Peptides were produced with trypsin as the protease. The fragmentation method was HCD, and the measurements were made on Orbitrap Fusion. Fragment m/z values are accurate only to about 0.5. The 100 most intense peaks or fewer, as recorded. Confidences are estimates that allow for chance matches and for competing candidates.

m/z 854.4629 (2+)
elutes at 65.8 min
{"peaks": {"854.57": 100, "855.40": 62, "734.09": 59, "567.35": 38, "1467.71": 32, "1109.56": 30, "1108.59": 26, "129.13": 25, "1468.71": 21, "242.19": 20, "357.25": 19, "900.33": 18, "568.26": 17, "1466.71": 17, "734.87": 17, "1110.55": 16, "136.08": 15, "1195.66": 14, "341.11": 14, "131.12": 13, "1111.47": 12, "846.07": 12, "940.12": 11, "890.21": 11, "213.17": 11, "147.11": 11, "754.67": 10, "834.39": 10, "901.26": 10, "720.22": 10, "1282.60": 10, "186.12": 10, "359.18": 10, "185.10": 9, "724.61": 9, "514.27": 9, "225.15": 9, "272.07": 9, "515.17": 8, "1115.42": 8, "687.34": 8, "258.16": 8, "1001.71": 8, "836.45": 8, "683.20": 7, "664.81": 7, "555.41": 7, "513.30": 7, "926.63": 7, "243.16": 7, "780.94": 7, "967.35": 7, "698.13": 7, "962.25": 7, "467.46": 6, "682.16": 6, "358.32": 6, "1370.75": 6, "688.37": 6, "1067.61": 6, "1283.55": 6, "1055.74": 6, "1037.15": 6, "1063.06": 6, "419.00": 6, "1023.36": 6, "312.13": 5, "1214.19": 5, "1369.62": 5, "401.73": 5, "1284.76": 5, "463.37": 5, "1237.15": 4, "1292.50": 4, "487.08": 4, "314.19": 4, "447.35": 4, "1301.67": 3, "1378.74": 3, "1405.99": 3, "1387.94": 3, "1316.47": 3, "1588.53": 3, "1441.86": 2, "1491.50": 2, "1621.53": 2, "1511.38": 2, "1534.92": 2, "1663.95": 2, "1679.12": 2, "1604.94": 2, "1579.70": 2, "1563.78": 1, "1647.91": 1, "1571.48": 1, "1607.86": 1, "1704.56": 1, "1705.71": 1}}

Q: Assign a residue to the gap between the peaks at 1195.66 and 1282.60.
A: The residue mass of serine (S) is 87.03, which matches the gap of 86.94.

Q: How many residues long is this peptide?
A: 16 residues.

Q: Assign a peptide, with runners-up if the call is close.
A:
  LQPSSSPDTLDPLPIK, 99%

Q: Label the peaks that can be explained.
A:
734.09	y14^2
567.35	y5
1108.59	y10
129.13	y1-H2O
242.19	b2 or y2-H2O
357.25	y3
568.26	y5 13C
1466.71	y14
1195.66	y11
147.11	y1
1282.60	y12
225.15	b2-NH3
513.30	b5
358.32	y3 13C
1283.55	y12 13C
1369.62	y13

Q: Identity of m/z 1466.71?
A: The identity of the m/z 1466.71 peak is y14: the last 14 residues (PSSSPDTLDPLPIK), charge 1+.

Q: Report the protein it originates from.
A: Ataxin-2 isoform X1 (atxn2.S, A0A8J0UAB1), residues 597 to 612; it is shared, with other genes numbering 1.

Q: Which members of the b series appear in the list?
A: b5.